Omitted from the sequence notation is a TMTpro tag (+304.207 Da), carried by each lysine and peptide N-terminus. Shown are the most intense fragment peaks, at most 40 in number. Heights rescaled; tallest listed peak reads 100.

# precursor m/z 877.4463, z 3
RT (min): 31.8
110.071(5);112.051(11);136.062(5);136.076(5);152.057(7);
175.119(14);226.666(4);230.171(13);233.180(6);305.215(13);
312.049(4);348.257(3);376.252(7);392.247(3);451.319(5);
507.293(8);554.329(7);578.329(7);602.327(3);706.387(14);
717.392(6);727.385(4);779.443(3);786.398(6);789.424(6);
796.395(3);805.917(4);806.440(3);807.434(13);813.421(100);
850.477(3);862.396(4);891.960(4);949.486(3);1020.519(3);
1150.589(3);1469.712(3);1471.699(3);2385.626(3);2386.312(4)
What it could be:
  SENKNEGQDATMYCK - 0.90
Mods: only the fixed ones; Elemental formula: C92[13C]21H183N23[15N]6O37S2; Calculated mass: 2629.3298 Da; Mass error: -4.8 ppm; Share of listed intensity explained: 16%; Bonds covered: 7 of 14; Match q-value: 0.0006; Protein's organism: Homo sapiens; Precursor neutral mass: 2629.317 Da; Residues whose order the peaks leave open: E2-D9
Matched peaks:
y1 451.319
y2 554.329
y3 717.392
y5 949.486
y6 1020.519
b1 392.247
b9²⁺ 805.917
b11²⁺ 891.960
Imm-Y 136.076
tag ion 305.215

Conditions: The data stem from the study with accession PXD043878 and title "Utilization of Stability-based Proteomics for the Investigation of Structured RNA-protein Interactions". The sample analysed here came from Homo sapiens. Experimental condition: strain: LNCaP; material: nuclear lysate. The enzyme used for digestion was trypsin. The mass spectrometer used was Orbitrap Exploris 480, with HCD as the fragmentation method.